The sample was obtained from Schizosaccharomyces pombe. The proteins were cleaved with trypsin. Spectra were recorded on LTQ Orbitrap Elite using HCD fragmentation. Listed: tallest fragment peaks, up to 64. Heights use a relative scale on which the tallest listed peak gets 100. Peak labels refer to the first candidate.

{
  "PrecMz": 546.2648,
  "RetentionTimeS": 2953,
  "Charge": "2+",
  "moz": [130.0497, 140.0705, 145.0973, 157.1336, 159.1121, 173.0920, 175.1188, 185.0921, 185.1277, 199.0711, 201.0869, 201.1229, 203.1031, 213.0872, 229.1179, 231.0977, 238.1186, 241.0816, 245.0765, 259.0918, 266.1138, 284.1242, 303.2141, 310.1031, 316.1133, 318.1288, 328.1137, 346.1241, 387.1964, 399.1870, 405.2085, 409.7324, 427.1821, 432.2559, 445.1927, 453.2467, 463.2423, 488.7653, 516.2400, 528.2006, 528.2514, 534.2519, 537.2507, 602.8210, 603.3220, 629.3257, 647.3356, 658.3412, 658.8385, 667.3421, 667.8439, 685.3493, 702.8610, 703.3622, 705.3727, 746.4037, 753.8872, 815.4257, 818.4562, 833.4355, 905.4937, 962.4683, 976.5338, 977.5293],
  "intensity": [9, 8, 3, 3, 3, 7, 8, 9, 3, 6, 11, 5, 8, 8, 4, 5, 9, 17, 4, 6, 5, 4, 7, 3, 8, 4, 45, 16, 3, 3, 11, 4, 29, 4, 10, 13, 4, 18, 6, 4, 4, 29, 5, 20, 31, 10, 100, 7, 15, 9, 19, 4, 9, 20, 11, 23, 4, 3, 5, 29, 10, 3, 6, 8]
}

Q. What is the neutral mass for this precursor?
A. 1090.515 Da. Working: subtract the proton mass 1.00728 from the m/z, then multiply by 2.

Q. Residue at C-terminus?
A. The residue is arginine (R).

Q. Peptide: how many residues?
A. Its length is 9 residues.

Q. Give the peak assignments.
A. 175.1188 (y1 +R); 405.2085 (y3 +TE); 534.2519 (y4 +E); 647.3356 (y5 +L); 746.4037 (y6 +V); 833.4355 (y7 +S); 130.0497 (b1 +(+42.01)-S); 259.0918 (b2 +E); 346.1241 (b3 +S); 445.1927 (b4 +V); 387.1964 (y3-18); 516.2400 (y4-18); 629.3257 (y5-18); 815.4257 (y7-18); 241.0816 (b2-18); 328.1137 (b3-18); 427.1821 (b4-18); 231.0977 (a2); 318.1288 (a3)

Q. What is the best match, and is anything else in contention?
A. (+42.01)-SESVLETER
Confidence: 99%

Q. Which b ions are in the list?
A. b1, b2, b3 and b4.

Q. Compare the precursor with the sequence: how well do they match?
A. The calculated m/z equals 546.2644; accordingly, the error equals +0.7 ppm.